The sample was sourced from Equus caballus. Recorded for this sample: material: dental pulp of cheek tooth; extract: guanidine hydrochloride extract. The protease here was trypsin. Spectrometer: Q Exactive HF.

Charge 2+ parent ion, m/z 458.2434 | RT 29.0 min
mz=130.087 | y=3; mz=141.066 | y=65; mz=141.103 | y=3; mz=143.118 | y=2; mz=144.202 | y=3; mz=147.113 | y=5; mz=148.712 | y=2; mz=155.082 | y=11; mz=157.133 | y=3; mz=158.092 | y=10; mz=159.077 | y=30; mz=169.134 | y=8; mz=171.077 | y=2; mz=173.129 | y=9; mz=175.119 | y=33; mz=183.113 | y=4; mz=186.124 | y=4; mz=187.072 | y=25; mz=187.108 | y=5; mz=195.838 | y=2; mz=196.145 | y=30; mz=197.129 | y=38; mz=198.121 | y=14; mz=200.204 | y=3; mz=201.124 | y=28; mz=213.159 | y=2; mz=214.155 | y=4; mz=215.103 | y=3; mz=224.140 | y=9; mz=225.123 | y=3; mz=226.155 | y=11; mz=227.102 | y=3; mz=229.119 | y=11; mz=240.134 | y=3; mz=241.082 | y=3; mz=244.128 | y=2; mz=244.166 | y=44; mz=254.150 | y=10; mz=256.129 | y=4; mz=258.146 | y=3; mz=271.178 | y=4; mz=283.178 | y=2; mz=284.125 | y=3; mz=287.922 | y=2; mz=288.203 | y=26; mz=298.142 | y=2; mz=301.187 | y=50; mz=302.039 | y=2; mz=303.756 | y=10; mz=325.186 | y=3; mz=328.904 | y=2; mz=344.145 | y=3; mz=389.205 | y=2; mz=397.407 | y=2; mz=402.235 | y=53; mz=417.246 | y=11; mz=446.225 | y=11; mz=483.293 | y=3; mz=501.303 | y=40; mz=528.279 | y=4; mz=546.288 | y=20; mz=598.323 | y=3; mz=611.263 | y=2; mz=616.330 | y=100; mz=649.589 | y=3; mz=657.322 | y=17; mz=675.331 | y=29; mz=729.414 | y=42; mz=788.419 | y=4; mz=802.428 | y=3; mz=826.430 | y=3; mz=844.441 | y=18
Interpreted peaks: 147.113 y1 +K | 244.166 y2 +P | 301.187 y3 +G | 402.235 y4 +T | 501.303 y5 +V | 616.330 y6 +D | 729.414 y7 +I | 844.441 y8 +D | 187.072 b2 +AD | 130.087 y1-NH3 | 226.155 y2-H2O | 283.178 y3-H2O | 483.293 y5-H2O | 598.323 y6-H2O | 826.430 y8-H2O | 159.077 a2 | 155.082 internal-GP | 173.129 internal-VT-CO | 183.113 internal-VT-H2O | 187.108 internal-DV-CO | 201.124 internal-VT | 215.103 internal-DV | 229.119 internal-DI | 240.134 internal-VTG-H2O | 256.129 internal-TGP | 258.146 internal-VTG | 344.145 internal-DID
Top hit: ADIDVTGPK, probability 0.98
Theoretical neutral mass: 914.4709 Da; Error: +1.5 ppm; Bond coverage: 8 of 8; Taxon: Equus caballus; Neutral mass: 914.472 Da